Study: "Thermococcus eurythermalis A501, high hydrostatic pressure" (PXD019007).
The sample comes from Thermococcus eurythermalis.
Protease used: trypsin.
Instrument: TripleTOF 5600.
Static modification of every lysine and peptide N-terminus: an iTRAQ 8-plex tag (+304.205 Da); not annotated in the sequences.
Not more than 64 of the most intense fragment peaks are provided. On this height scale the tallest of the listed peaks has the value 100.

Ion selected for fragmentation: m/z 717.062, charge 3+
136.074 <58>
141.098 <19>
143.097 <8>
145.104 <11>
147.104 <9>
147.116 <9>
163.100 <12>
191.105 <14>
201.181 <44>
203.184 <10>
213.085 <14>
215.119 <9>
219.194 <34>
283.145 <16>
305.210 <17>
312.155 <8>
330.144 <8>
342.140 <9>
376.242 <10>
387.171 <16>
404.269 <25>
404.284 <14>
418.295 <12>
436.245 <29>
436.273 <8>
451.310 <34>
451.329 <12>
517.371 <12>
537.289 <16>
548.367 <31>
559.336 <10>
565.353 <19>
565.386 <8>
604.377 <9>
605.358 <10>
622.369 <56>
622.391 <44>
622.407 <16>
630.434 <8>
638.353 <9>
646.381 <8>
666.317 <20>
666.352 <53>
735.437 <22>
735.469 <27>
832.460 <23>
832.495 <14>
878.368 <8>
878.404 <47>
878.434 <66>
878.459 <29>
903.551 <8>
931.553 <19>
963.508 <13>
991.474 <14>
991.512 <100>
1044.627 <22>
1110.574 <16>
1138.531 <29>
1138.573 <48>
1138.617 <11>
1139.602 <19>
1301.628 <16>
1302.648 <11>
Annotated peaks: 991.512 b6 | 878.434 b5 | 136.074 Y immonium | 666.352 b3 | 1138.573 b7 | 622.391 y3 | 451.310 y1 | 436.245 b1 | 735.469 y4 | 565.353 y2 | 1301.628 b8 | 963.508 a6 | 605.358 y3-NH3 | 638.353 a3
Match: MTEPDIFYILGNK
Est. probability: 99%
PTMs: only the fixed ones; Protein match: Transcriptional regulator (TEU_06550, A0A097QU52); Neutral mass: 2148.164 Da